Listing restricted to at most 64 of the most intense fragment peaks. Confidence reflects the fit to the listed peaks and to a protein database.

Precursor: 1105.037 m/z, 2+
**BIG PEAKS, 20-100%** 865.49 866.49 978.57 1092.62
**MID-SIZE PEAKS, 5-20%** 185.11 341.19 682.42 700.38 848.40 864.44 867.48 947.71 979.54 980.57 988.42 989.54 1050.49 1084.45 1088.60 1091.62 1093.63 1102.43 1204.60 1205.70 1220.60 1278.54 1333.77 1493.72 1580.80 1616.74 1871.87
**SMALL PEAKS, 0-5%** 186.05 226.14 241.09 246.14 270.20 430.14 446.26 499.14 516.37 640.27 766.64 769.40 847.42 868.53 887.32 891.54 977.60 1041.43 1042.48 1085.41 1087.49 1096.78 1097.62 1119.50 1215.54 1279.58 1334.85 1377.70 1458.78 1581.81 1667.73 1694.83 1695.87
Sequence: unidentified

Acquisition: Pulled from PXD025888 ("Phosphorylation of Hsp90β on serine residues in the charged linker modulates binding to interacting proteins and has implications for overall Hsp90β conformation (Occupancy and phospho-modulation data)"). Organism: Homo sapiens. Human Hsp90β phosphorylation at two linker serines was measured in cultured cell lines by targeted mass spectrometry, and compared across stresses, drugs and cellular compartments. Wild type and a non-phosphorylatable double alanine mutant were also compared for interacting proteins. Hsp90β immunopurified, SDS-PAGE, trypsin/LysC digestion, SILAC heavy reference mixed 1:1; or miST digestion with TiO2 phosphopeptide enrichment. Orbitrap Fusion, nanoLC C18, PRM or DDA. Run on Orbitrap Fusion. Fragment masses are of low resolution, good to about 0.5 m/z.